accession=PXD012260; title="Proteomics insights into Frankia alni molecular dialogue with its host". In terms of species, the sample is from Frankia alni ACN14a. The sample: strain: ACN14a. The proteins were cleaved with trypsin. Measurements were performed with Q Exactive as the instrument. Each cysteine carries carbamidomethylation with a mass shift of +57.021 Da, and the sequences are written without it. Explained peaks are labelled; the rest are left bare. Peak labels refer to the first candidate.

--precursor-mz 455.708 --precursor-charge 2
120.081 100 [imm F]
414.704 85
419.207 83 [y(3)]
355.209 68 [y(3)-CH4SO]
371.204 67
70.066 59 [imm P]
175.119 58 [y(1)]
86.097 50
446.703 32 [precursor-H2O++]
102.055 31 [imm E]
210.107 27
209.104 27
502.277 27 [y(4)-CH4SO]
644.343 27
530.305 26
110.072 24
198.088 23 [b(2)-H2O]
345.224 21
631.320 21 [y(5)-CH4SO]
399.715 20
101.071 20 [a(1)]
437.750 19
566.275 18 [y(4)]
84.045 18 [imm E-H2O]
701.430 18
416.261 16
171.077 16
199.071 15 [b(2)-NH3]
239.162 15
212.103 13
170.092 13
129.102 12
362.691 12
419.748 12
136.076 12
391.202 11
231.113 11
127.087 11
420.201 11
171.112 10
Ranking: {"QSEFPM(ox)R": "99%"}
Molecular formula: C38H59N11O13S | Calculated mass: 909.4015 Da | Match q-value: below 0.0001 | Protein match: Nitroreductase domain-containing protein (FRAAL1586, Q0RQD4) | Taxon: Frankia alni | Neutral mass: 909.401 Da | Residues the ladder does not order: Q1-E3, P5-M6
Probable second peptide in the scan: LGPNNAAVR [z=2] - 171.112 b(2), 345.224 y(3), 416.261 y(4), 530.305 y(5), 644.343 y(6)